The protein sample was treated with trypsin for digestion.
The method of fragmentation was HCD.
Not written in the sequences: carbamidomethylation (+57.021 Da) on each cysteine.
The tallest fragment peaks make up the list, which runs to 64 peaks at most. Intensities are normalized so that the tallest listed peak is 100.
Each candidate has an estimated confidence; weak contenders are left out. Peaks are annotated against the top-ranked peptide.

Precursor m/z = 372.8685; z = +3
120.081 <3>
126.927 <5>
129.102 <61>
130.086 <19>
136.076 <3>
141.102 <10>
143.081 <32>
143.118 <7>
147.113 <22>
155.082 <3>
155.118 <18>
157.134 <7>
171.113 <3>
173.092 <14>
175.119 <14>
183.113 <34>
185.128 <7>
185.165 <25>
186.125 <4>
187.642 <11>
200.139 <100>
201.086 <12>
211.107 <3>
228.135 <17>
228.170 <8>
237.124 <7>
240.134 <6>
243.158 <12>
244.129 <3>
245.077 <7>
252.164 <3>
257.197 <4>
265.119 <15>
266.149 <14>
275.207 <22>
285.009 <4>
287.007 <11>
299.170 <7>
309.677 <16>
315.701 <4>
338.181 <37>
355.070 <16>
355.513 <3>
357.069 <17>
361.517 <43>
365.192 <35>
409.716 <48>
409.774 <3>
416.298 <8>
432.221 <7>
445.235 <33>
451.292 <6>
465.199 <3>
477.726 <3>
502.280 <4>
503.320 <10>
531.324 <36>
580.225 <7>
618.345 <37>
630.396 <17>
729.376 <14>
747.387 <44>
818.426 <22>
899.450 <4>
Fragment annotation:
mz,ion
129.102,y(1)-H2O
130.086,y(1)-NH3
143.081,int(AA)
147.113,y(1)
157.134,int(LA-CO)
173.092,int(AE-CO)
185.128,int(LA)
187.642,y(3)^2
200.139,a(2)
201.086,int(AE)
211.107,b(2)-NH3
228.135,b(2)
228.170,int(VK)
243.158,y(4)-H2O^2
245.077,int(ED)
252.164,y(4)^2
257.197,y(2)-H2O
275.207,y(2)
299.170,b(3)
309.677,y(5)^2
365.192,y(6)-H2O^2
409.716,y(7)^2
445.235,y(8)^2
503.320,y(4)
618.345,y(5)
729.376,y(6)-H2O
747.387,y(6)
818.426,y(7)
Leading candidate: NLAAEDEVKK
Probability: 99%
Mods: none | Elemental formula: C47H81N13O18 | Monoisotopic mass: 1115.5823 Da | Share of listed intensity explained: 61% | Bonds covered: 8 of 9 | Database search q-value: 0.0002 | Residues whose order the peaks leave open: N1-L2